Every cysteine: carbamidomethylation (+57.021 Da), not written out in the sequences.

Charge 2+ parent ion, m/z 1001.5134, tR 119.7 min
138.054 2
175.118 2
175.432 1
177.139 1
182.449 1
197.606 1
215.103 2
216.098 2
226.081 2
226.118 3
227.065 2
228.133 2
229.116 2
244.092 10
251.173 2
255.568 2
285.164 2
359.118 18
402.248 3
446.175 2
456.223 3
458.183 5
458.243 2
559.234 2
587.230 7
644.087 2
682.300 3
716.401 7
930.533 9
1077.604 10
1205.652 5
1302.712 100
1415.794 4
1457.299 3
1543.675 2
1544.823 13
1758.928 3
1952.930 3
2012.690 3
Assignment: NEDVELPQFTITNVNIR, probability 0.99
PTMs: none
Chemical formula: C87H140N24O30
Calculated monoisotopic mass: 2001.0167 Da
Precursor error: -2.2 ppm
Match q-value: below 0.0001
Protein: GLRA2 (MEDL_47707, A0A8S3TN32)
Taxon: Mytilus edulis
Residues the ladder does not order: N1-E2, T10-I11, T12-V14, N15-I16
Ion assignments: 175.118: y1; 215.103: int DV; 216.098: a2; 226.081: b2-18; 226.118: int PQ; 227.065: b2-17; 228.133: int NI; 229.116: int VE; 244.092: b2; 359.118: b3; 402.248: y3; 458.183: b4; 559.234: a5; 587.230: b5; 682.300: b6-18; 716.401: y6; 930.533: y8; 1077.604: y9; 1205.652: y10; 1302.712: y11; 1415.794: y12; 1544.823: y13; 1758.928: y15

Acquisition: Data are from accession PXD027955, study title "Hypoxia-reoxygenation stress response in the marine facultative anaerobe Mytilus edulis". The sample was sourced from Mytilus edulis. Experimental condition: material: digestive gland mitochondria; extract: phosphoprotein enrichment; treatment: normoxic control. The protease here was trypsin. Mass spectrometer: Q Exactive.